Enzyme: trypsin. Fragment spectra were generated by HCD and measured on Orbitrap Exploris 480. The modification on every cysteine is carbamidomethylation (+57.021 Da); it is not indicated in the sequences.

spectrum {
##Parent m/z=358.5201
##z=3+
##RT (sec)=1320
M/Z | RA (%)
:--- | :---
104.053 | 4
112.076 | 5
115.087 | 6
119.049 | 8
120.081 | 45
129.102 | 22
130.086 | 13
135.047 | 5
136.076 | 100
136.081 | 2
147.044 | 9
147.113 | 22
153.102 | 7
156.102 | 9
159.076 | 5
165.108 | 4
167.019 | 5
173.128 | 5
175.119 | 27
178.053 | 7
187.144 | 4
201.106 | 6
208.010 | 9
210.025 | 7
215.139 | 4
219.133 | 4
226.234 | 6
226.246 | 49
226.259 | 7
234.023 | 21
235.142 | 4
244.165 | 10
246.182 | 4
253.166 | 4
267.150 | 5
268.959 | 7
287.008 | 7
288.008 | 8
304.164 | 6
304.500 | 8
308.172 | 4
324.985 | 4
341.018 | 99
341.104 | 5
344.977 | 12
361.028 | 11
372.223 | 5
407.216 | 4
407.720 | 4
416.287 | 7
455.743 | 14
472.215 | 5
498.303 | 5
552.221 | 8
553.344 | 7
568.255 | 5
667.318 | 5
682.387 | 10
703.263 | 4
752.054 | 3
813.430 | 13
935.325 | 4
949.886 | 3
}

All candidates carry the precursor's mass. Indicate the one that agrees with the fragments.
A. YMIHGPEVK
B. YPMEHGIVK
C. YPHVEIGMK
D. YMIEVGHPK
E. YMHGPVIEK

Best fit: B
b and y ions matched: 3 for A, 8 for B, 4 for C, 3 for D and 2 for E.

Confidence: very strong
Explained peaks:
147.113 → y_1
246.182 → y_2
416.287 → y_4
553.344 → y_5
682.387 → y_6
813.430 → y_7
407.216 → y_7 2+
455.743 → y_8 2+
304.164 → y_8 3+
129.102 → y_1-H2O
130.086 → y_1-NH3
308.172 → int(HGI)
552.221 → int(PMEHG)
104.053 → immonium M
136.076 → immonium Y